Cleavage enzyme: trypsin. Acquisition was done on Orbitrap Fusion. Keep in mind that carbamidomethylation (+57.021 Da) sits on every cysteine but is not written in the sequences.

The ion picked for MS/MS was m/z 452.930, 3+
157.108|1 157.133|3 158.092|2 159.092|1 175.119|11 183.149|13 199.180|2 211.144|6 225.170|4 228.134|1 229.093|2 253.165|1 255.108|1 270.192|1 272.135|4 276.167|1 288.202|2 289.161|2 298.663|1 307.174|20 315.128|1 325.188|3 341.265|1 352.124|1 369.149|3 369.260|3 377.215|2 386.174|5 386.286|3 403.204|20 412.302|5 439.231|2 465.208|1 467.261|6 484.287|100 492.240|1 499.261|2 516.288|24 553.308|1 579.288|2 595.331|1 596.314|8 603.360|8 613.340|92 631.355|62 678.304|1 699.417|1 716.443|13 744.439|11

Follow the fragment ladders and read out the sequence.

The precursor appears at m/z 452.930 with charge 3+; its neutral mass is 1355.768 Da.

Series: y; read from: C-terminus; start: water plus a proton (19.018):
y1 175.119: +156.101 = R
y2 289.161: +114.042 = N
y3 403.204: +114.043 = N
y4 516.288: +113.084 = L/I
y5 613.340: +97.052 = P
Gap from the last y ion to MH+: 743.44 = an unread stretch

The b ladder begins at 1.007 (a proton) and is read from the N-terminus:
b2 270.192: +269.185 = tentatively L/I + R, order unknown
b3 369.260: +99.068 = V
b4 484.287: +115.027 = D
b5 631.355: +147.068 = F
b6 744.439: +113.084 = L/I

Putting the steps together: (269.185 Da)VDFLPLNNR. This is not a full sequence. Mass does not tell L from I, so L stands for either.

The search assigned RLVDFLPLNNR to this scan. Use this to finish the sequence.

269.185 = RL (calculated 269.185)
Its calculated mass is 1355.767 Da, and the precursor gives 1355.768.

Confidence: 0.99
Fragment matches: {"157.108": "y1-H2O", "158.092": "y1-NH3", "175.119": "y1", "183.149": "internal-LP-CO", "211.144": "internal-LP", "228.134": "internal-LN", "229.093": "internal-NN", "253.165": "b2-NH3", "270.192": "b2", "272.135": "y2-NH3", "289.161": "y2", "298.663": "y5-NH3++", "307.174": "y5++", "325.188": "internal-PLN", "341.265": "a3", "369.260": "b3", "386.174": "y3-NH3", "403.204": "y3", "439.231": "internal-PLNN", "467.261": "b4-NH3", "484.287": "b4", "499.261": "y4-NH3", "516.288": "y4", "596.314": "y5-NH3", "603.360": "a5", "613.340": "y5", "631.355": "b5", "716.443": "a6", "744.439": "b6"}